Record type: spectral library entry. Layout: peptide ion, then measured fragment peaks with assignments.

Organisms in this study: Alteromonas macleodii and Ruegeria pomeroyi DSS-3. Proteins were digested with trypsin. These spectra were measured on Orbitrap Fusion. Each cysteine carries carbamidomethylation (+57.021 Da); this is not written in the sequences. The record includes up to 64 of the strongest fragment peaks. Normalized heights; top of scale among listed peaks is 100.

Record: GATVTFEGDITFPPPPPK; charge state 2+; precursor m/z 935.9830
155.0809 6
157.1336 13
169.1333 9
171.1122 8
173.1280 8 int(TV-CO)
175.1190 12
183.1132 4 int(TV-H2O)
185.0919 4
195.1125 9 int(PP)
199.1072 4
201.1231 9 int(TV)
212.1027 36 b3-H2O
221.1280 9 int(TF-CO)
230.1132 26 b3
235.1443 4
244.1652 17 y2
249.1223 9 int(TF)
256.1285 4
260.1966 4
269.1243 7
283.1746 13
284.1240 8
284.1589 3
301.1874 4 a4
311.1720 18 b4-H2O
313.1494 8
324.1678 4
329.1817 4 b4
341.2180 41 y3
359.1721 7
412.2171 7 b5-H2O
438.2710 78 y4
442.2085 8
460.2198 7
462.0844 4
462.2682 11
462.7725 12
533.2896 4
535.3248 37 y5
541.2743 7
559.2839 6 b6-H2O
614.3653 6
632.3759 100 y6
770.3128 7
779.4385 9 y7
871.4836 10
880.4897 11 y8
917.3859 10
917.8872 18
923.5302 16
978.4694 3
993.5767 4 y9
1065.5020 7
1121.6277 18
1122.6444 18
1126.3802 7
1165.6212 25 y11
1294.6669 16 y12
1308.5775 9
1317.7374 11
1318.7551 11
1441.7261 17 y13
1542.7627 12
1543.7764 13
Probability correct: 0.99

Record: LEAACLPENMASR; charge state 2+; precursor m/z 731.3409
171.1128 4
175.1189 10 y1
183.1124 3
199.1071 5 int(PE-CO)
212.1029 4
215.1387 20 a2
227.1019 4 int(PE)
229.1180 19
232.0748 5 int(AC)
234.1446 10
243.1334 36 b2
246.1266 6 int(CL-CO)
249.1595 5
251.1494 4
257.1231 3
274.1220 4 int(CL)
279.0974 3
301.1143 3
303.1114 15 int(AAC)
314.1704 23 b3
325.1866 4
333.1865 3 y3
341.1448 5 int(PEN)
383.1933 4
385.2072 4 b4
392.1808 38
402.6863 4 y7++
425.2371 3
436.2041 10
464.2299 3 y4
477.2693 4
479.2403 14
502.2728 16
517.2473 3
535.2690 4
537.2361 5
539.7582 3
545.2370 3 b5
578.2720 9 y5
606.3068 7
617.2986 4
650.3224 7
688.3314 7
707.3051 3
717.3418 3
749.3930 7
759.3731 11
787.3430 5 y7-NH3
804.3657 100 y7
860.4215 12
862.4253 8
875.4016 5
880.4312 4
881.4318 4
917.4482 25 y8
939.4606 4
940.4557 6
957.4728 99
992.4691 3
1070.5680 4
1077.4811 27 y9
1148.5170 15 y10
1213.6011 4
1219.5516 18 y11
Probability correct: 0.99

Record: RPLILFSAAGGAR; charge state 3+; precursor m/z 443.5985
157.1084 6 y1-H2O
157.1339 6
158.0921 14 y1-NH3
159.0761 15 int(SA)
159.0914 10
159.1125 6
173.0916 3
173.1284 4
175.1187 47 y1
183.1490 3 int(PL-CO)
186.0872 8 int(AGG)
187.1077 4
201.0863 4
201.1230 8
211.1441 6 int(PL)
217.0970 9 int(FS-H2O)
222.6552 12
229.1324 12 y2-NH3
233.1645 4
235.1074 3 int(FS)
246.1265 10
246.1540 4 y2
249.0985 9
253.0926 4
260.1972 4
274.1210 6
286.1506 12 y3-NH3
288.2032 6 b5-H2O++
303.1763 14 y3
330.1808 7
343.1720 17 y4-NH3
360.1984 100 y4
367.2452 20 b3
373.1962 6
400.1959 8
405.2572 4 b7-H2O++
414.2064 5 y5-NH3
422.7357 14
426.7751 7
431.2357 85 y5
452.3341 20 a4
466.2495 11
480.3292 72 b4
502.2724 48 y6
547.3026 6
565.4178 33 a5
571.2913 4 y7-H2O
587.3522 6
589.3044 64 y7
593.4125 84 b5
599.2917 3
631.2336 4
662.3244 9
687.3174 7
712.4875 15 a6
718.3611 8 y8-H2O
736.3714 18 y8
740.4796 27 b6
799.3862 8
799.5197 7 a7
809.5010 27 b7-H2O
827.5089 13 b7
870.5524 9 a8
898.5482 10 b8
Probability correct: 0.99

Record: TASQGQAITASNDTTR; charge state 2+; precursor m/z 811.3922
173.0922 24 b2
175.1191 8 y1
181.0608 3
186.0874 6 int(QG)
198.0874 4 int(SQ-H2O)
216.0980 20 int(SQ)
242.1136 6 b3-H2O
257.1242 6 int(GQA)
259.1404 7 y2-NH3
260.1230 5 b3
269.1241 4
273.1194 6 int(SQG)
276.1670 4 y2
277.1500 5
290.1454 4
297.1191 11
314.1459 5 int(QGQ)
353.1445 2
368.1566 6
370.1720 6 b4-H2O
377.2141 19 y3
384.1498 3
385.1861 3 int(QGQA)
388.1841 4 b4
401.1779 5 int(SQGQ)
410.1660 2
427.1941 5 b5-H2O
437.1772 4
445.2037 4 b5
454.2032 4
455.1892 4
462.2310 4
472.2162 6
492.2421 4 y4
520.2155 2
538.2261 4
555.2532 5 b6-H2O
556.2455 3
573.2631 4 b6
606.2853 6 y5
608.2774 3
609.2625 4
626.2908 7 b7-H2O
627.2811 5
644.2997 6 b7
672.8281 4 y13-H2O++
693.3158 28 y6
739.3727 3 b8-H2O
757.3841 2 b8
764.3530 30 y7
821.3781 3
847.3912 3 y8-H2O
848.3826 4 y8-NH3
865.4011 100 y8
978.4856 58 y9
1032.5110 2
1049.5222 60 y10
1160.5597 6 y11-NH3
1177.5813 15 y11
1217.5811 8 y12-NH3
1234.6029 48 y12
1345.6329 4 y13-NH3
1362.6576 3 y13
1449.6935 4 y14
Probability correct: 0.99

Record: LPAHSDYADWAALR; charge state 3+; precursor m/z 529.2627
156.0764 9
157.1333 39 int(AL-CO)
158.0922 11 y1-NH3
159.0914 100 Imm-W
170.0599 12
171.1125 6
173.1280 6
175.1187 56 y1
183.1486 9 a2
185.1281 20 int(AL)
185.1646 7
186.1242 6
187.0710 6 int(AD)
187.0866 10
201.1229 17
205.0966 6
209.1028 7 int(AH)
211.1435 12 b2
212.1023 8
271.1762 11 y2-NH3
272.1755 8
274.1186 12
288.2020 11 y2
300.1685 23 y5-NH3++
306.1566 8 int(PAH)
340.1246 6 int(HSD)
342.2137 7 y3-NH3
359.2393 53 y3
378.6874 12
389.1669 8
430.2767 88 y4
471.2962 9
472.2941 9
508.2164 10 int(PAHSD)
516.2870 18
586.3709 8
587.3221 19
588.3315 20
616.3551 43 y5
621.2980 13 b6
645.3695 8
670.3326 6
671.2781 11 int(PAHSDY)
689.2516 6
718.3608 8
719.3656 14
731.3824 26 y6
742.3062 9
750.4842 7
751.4855 8
756.3656 8 a7
757.3597 24
761.3406 10
784.3591 10 b7
802.4216 6 y7
826.4717 6
856.4174 6
857.3341 10
871.5119 16
913.4550 9
945.4751 7
970.4235 23 b9
1156.6744 9
1167.5414 7 y10
Probability correct: 0.99

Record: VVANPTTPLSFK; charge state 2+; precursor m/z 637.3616
158.0922 9 int(AN-CO)
159.0914 22
169.0607 8
169.0970 11
171.1125 13 int(VA)
171.1488 100 a2
175.1187 29
181.0966 10 int(PT-H2O)
183.1488 19 int(PL-CO)
186.0872 18 int(AN)
187.1437 14
199.1072 14 int(PT)
199.1437 88 b2
201.1050 8
202.0816 22
211.1437 25 int(PL)
212.1027 10 int(NP)
215.1382 9
240.0980 8
251.1020 9
270.1805 38 b3
282.1446 12
282.1805 32
283.1399 23 int(ANP)
285.1555 9 int(VAN)
288.2021 17
294.1803 11 y2
311.1342 18
324.1737 9
339.2011 12
342.1832 32
381.2117 22 y3
413.2212 13
426.1609 23
431.2312 13
445.7521 36 y8++
455.2386 8
485.7470 8
568.2862 40
584.3513 30
591.3488 78 y5
645.2814 16
692.3972 21 y6
721.4092 11
761.3752 10
764.4031 8
773.4254 8
774.4294 9
790.4296 13
793.4525 15
861.4557 97
872.4974 8
889.4767 8
890.5001 97 y8
892.4756 12
909.4701 9
932.4919 27
978.5068 8
1003.5151 8
1004.5395 22 y9
1045.5791 17
1057.5323 8
1075.5780 37 y10
1135.5657 19
Probability correct: 0.99